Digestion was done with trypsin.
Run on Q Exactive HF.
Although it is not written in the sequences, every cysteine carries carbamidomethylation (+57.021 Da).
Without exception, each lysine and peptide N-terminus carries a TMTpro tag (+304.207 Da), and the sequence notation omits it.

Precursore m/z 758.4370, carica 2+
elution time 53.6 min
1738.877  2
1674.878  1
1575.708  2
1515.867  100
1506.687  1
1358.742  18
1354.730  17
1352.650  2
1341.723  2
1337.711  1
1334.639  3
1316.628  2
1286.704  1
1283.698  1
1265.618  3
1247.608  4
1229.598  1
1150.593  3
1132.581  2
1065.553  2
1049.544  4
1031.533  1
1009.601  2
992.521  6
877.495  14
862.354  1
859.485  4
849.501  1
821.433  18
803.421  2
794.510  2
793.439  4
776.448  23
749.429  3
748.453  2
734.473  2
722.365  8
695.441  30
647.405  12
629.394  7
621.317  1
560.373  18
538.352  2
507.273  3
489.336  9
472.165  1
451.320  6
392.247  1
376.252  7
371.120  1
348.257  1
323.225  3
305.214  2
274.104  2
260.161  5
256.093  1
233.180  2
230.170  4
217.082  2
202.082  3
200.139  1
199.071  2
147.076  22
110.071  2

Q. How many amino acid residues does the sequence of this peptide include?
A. Residues: 8.

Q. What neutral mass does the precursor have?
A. The expression (m/z − 1.00728) × 2 evaluates to 1514.859 Da.

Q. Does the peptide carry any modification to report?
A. The answer is no.

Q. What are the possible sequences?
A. SDNTVPFK (99%)

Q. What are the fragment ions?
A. 305.214 -> cleaved tag; 392.247 -> b1+; 451.320 -> y1+; 507.273 -> b2+; 621.317 -> b3+; 695.441 -> y3+; 722.365 -> b4+; 749.429 -> precursor-H2O++; 793.439 -> a5+; 794.510 -> y4+; 803.421 -> b5-H2O+; 821.433 -> b5+; 1009.601 -> y6+; 1065.553 -> b7+; 1515.867 -> precursor+

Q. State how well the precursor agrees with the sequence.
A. We calculate m/z 758.4368, so the error is +0.3 ppm.

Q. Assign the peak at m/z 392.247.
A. Ion b1+ is the peak at m/z 392.247: the first residue (S), charge 1+.

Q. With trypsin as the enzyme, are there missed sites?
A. None.

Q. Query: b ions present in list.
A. b1, b2, b3, b4, b5 and b7.